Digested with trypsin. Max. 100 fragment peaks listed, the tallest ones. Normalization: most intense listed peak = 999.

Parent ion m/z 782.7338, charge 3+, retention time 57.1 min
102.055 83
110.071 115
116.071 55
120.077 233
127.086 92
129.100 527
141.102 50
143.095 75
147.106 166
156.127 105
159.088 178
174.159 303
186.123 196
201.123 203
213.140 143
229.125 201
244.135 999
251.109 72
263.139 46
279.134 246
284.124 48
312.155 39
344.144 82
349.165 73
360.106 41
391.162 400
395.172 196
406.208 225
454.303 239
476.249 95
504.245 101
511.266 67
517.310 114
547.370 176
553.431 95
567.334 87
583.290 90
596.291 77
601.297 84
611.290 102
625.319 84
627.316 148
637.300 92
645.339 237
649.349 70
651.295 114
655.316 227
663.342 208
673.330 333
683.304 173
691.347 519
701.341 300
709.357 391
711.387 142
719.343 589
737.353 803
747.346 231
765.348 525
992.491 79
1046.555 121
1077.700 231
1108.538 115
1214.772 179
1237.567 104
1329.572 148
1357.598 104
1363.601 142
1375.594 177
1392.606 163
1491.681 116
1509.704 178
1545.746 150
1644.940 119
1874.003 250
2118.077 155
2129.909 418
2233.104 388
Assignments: imm(E) 102.055 | imm(H) 110.071 | a2 201.123 | b3 344.144 | y4 454.303 | y10 1077.700 | y20-17^2+ 1108.538 | y11 1214.772 | y15 1644.940 | y17 1874.003 | y19 2118.077 | y20 2233.104
Interpretation: IDDENDDESVHGILVQLPLPK (prob. 90%)
Modified residues: none
Molecular formula: C102H164N26O37
Precursor mass error: +1.9 ppm
Explained intensity: 14%
Bond coverage: 8 of 20
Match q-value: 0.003
Observed mass: 2345.180 Da